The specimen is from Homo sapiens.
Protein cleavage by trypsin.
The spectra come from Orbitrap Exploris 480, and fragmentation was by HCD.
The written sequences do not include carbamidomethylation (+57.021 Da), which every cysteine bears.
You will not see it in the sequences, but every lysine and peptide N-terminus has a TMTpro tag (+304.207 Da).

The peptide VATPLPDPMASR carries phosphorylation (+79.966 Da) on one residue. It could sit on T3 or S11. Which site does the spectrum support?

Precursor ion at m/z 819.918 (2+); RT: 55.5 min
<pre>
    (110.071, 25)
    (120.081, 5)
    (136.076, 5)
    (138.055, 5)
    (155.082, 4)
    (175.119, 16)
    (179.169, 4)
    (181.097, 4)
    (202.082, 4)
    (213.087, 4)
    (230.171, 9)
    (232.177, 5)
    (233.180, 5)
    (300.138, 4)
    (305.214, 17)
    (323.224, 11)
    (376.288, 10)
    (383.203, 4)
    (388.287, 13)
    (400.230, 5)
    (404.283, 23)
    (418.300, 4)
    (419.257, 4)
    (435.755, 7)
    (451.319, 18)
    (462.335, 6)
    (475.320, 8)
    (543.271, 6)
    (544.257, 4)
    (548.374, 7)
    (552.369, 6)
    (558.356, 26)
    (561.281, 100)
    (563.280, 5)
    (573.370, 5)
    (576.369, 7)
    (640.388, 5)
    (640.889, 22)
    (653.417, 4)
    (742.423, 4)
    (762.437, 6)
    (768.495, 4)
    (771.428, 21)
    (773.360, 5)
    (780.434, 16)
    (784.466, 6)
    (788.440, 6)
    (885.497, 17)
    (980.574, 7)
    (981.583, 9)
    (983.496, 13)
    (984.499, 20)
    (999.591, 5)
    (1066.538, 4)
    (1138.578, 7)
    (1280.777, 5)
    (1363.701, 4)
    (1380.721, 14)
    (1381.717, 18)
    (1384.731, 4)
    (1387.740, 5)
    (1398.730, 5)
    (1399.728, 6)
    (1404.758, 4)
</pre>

With the modification on T3 there is a fit to y5 at 561.281, y7 at 773.360 and y9 at 983.496; with it on S11 there is not. VAT[Phospho]PLPDPMASR, modified at T3.

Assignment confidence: 99%
Peak assignments: {"175.12": "y1", "300.14": "int(PMA)", "305.21": "tag ion", "376.29": "a1", "404.28": "b1", "475.32": "b2", "543.27": "y5-18", "544.26": "y5-17", "558.36": "b3-98", "561.28": "y5", "768.50": "b5-98", "773.36": "y7", "980.57": "b7-98", "983.50": "y9", "1066.54": "y10-98"}